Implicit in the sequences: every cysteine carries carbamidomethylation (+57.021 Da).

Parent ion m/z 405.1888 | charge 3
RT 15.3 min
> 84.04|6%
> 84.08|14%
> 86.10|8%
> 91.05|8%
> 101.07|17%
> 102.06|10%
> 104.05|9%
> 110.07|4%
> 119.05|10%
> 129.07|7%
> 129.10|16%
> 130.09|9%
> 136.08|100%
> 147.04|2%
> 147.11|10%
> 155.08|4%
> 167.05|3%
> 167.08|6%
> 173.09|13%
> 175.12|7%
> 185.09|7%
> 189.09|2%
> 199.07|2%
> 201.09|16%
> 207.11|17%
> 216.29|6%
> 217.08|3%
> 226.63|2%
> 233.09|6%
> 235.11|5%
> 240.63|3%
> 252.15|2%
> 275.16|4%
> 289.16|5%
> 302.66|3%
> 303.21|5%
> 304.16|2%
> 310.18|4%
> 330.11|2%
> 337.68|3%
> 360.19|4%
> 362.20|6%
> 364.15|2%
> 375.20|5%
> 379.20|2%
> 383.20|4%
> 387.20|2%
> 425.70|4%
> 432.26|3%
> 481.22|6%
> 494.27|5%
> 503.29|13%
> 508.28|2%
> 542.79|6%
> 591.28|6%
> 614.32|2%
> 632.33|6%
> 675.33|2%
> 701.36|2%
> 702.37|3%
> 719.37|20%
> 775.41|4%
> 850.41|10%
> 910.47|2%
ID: YAEMSEAERK [near certain, 99%]
Modifications: none
Formula: C50H80N14O19S
Calculated monoisotopic mass: 1212.5445 Da
Mass error: +0.1 ppm
Explained intensity: 65%
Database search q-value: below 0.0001
Source protein: Obg-like ATPase 1 (A0A068Y7Q6)
Location: 288-297
Precursor neutral mass: 1212.545 Da
Stretches of unproven order: Y1-A2
Fragment annotation:
84.04: imm. E-H2O
84.08: imm. K-NH3
102.06: imm. E
104.05: imm. M
129.10: y1-H2O
130.09: y1-NH3
136.08: imm. Y
147.11: y1
173.09: internal AE-CO
189.09: internal SE-CO
199.07: internal SE-H2O
201.09: internal AE
207.11: a2
217.08: internal SE
235.11: b2
252.15: y4 2+
303.21: y2
360.19: y6 2+
364.15: b3
425.70: y7 2+
432.26: y3
481.22: y8-H2O 2+
503.29: y4
614.32: y5-H2O
632.33: y5
701.36: y6-H2O
719.37: y6
850.41: y7

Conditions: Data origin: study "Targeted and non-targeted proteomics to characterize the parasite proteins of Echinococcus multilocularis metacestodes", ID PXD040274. Sample species: Echinococcus multilocularis. The sample was digested using trypsin. The technique used to fragment the peptides was HCD.